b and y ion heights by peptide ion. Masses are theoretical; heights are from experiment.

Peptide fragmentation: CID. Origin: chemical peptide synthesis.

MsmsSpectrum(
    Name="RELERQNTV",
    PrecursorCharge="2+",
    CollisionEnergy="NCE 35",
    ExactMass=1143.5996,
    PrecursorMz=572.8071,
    masses=[219.134,286.151,342.693,399.235,406.722,461.235,463.744,494.757,514.268,528.278,617.337,684.379,746.379,812.437,859.463,988.506],
    heights=[59,176,206,235,235,88,588,176,852,999,705,147,59,29,382,294],
    assignment=["y2+","b2+","b5++","b3+","b6++","y4+","b7++","y8++","b8++","b4+","y5+","b5+","y6+","b6+","y7+","y8+"]
)